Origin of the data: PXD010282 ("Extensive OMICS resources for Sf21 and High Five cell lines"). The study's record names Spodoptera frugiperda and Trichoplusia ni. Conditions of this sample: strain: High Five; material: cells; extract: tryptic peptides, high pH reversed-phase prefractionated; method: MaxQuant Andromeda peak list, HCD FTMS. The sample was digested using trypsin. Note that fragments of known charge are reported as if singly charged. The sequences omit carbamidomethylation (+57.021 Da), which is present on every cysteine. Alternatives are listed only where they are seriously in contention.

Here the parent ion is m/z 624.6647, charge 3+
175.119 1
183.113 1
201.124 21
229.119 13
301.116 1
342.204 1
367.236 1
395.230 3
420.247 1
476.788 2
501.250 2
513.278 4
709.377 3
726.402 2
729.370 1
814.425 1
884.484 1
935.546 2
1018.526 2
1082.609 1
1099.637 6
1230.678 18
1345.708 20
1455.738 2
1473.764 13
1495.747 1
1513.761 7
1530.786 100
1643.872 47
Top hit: DLLGQDMFLLGRPGPSR (0.99)
Elemental formula: C82H134N24O24S
Theoretical neutral mass: 1870.9724 Da
Precursor error: -0.0 ppm
Share of listed intensity explained: 92%
Backbone bonds with an ion: 11 of 16
Observed mass: 1870.972 Da
Residues the ladder does not order: D1-L2, G11-R12, P13-S16
Peaks accounted for: 175.119: y1, 201.124: a2, 229.119: b2, 301.116: int(GQD), 342.204: b3, 420.247: y8²⁺, 476.788: y9²⁺, 513.278: y5, 709.377: y7-NH3, 726.402: y7, 935.546: y9-NH3, 1082.609: y10-NH3, 1099.637: y10, 1230.678: y11, 1345.708: y12, 1473.764: y13, 1530.786: y14, 1643.872: y15